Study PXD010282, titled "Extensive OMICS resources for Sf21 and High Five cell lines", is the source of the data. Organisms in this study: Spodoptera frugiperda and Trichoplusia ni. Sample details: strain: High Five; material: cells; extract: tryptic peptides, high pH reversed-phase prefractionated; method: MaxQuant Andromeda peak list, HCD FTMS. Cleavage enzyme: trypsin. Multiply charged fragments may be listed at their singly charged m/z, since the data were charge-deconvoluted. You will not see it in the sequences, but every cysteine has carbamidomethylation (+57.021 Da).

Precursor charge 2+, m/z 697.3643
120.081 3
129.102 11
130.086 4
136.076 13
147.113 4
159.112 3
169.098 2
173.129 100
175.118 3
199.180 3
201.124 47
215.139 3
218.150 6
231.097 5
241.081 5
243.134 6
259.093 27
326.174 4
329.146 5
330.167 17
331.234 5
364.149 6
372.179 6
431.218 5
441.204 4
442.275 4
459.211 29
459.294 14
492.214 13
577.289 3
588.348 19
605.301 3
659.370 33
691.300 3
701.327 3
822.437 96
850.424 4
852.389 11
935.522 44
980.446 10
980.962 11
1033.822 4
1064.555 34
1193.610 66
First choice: SIEEIYAEQLAK, confident
Elemental formula: C62H100N14O22
Monoisotopic mass: 1392.7137 Da
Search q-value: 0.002
Species: Trichoplusia ni
Measured neutral mass: 1392.714 Da
Peak annotations:
120.081 3 ?
129.102 11 y1-18
130.086 4 y1-17
136.076 13 imm(Y)
147.113 4 y1
159.112 3 ?
169.098 2 ?
173.129 100 a2
175.118 3 ?
199.180 3 ?
201.124 47 b2
215.139 3 int IE-28
218.150 6 y2
231.097 5 int EE-28
241.081 5 int EE-18
243.134 6 int IE
259.093 27 int EE
326.174 4 ?
329.146 5 int AEQ
330.167 17 b3
331.234 5 y3
364.149 6 int YAE
372.179 6 int IEE
431.218 5 a4
441.204 4 b4-18
442.275 4 ?
459.211 29 b4
459.294 14 y4
492.214 13 ?
577.289 3 ?
588.348 19 ?
605.301 3 ?
659.370 33 y6
691.300 3 ?
701.327 3 ?
822.437 96 y7
850.424 4 ?
852.389 11 ?
935.522 44 y8
980.446 10 ?
980.962 11 ?
1033.822 4 ?
1064.555 34 y9
1193.610 66 y10